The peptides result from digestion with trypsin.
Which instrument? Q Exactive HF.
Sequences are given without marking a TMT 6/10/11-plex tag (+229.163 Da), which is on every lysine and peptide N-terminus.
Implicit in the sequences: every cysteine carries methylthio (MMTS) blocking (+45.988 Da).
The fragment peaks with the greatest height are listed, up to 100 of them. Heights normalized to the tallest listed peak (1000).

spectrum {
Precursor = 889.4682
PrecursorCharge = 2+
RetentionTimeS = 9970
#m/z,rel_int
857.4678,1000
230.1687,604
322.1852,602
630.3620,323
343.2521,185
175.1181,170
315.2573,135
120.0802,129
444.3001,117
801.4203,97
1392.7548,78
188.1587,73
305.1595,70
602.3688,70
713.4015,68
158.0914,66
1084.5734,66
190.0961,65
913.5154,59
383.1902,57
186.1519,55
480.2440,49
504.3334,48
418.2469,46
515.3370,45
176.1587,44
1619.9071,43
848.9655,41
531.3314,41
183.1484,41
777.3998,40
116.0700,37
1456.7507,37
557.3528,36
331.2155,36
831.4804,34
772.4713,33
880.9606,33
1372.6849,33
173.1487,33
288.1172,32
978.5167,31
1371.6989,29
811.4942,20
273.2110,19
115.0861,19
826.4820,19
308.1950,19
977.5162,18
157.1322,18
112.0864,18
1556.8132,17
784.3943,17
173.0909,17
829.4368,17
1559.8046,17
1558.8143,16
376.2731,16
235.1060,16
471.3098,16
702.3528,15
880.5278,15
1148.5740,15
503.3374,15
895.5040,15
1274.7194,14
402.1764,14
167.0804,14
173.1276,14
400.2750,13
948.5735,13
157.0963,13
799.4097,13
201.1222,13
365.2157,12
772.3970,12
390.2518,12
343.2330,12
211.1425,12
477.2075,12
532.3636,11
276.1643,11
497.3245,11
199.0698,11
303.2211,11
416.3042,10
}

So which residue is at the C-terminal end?
Arginine (R)

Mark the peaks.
{"175.1181": "y1 +R", "322.1852": "y2 +F", "801.4203": "y7", "1148.5740": "y10 +M[Oxidation]IS", "343.2521": "b1 +L", "444.3001": "b2 +T", "515.3370": "b3 +A", "630.3620": "b4 +D", "777.3998": "b5 +M[Oxidation]", "977.5162": "b7 +IS", "1456.7507": "b12", "158.0914": "y1-17", "305.1595": "y2-17", "477.2075": "y4-17", "784.3943": "y7-17", "1084.5734": "y10-64", "497.3245": "b3-18", "713.4015": "b5-64", "826.4820": "b6-64", "913.5154": "b7-64", "1392.7548": "b12-64", "315.2573": "a1", "416.3042": "a2", "602.3688": "a4", "857.4678": "prec-64(2+)", "880.9606": "prec-17(2+)", "288.1172": "int(TAD)", "308.1950": "int(PPL)", "365.2157": "int(PPLG)", "383.1902": "int(PLGD)", "480.2440": "int(PPLGD)", "112.0864": "imm(R-17)", "120.0802": "imm(F)", "230.1687": "whole tag"}

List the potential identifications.
LTADM[Oxidation]ISPPLGDFR, confident

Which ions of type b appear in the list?
b1, b2, b3, b4, b5, b7 and b12.